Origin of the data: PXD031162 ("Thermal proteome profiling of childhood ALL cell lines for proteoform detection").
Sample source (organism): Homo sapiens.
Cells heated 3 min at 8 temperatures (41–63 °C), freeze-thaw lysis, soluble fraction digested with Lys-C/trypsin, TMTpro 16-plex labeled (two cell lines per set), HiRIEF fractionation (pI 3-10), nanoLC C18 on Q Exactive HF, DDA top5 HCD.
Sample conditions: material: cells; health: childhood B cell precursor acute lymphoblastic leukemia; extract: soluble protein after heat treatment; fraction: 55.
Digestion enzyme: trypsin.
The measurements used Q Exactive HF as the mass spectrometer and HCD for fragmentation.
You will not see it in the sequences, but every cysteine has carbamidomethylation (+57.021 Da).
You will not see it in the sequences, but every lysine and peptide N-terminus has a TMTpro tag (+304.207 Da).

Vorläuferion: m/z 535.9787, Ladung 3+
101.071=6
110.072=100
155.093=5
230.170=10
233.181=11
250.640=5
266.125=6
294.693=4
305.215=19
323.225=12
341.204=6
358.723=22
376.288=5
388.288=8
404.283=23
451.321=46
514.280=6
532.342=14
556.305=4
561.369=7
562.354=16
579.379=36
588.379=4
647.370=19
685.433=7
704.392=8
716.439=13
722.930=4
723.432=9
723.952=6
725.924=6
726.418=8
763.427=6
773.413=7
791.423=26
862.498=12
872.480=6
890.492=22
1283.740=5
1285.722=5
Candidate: VQN(deam)GSVHQK - 0.99
PTMs: deamidation on N3; Molecular formula: C57[13C]14H118N16[15N]4O21; Explained intensity: 78%; Bond coverage: 8 of 8; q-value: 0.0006; Source protein: YTH domain-containing family protein 2 (YTHDF2, Q9Y5A9); Protein positions: 18-26; Organism: Homo sapiens; Precursor neutral mass: 1604.914 Da; Residues the ladder does not order: none
Fragment assignments: 451.321 is y1 | 579.379 is y2 | 716.439 is y3 | 358.723 is y3++ | 404.283 is b1 | 532.342 is b2 | 647.370 is b3 | 704.392 is b4 | 791.423 is b5 | 890.492 is b6 | 514.280 is b7++ | 561.369 is y2-H2O | 562.354 is y2-NH3 | 773.413 is b5-H2O | 872.480 is b6-H2O | 376.288 is a1 | 763.427 is a5 | 862.498 is a6 | 266.125 is HQ internal | 101.071 is Q immonium | 110.072 is H immonium | 305.215 is whole tag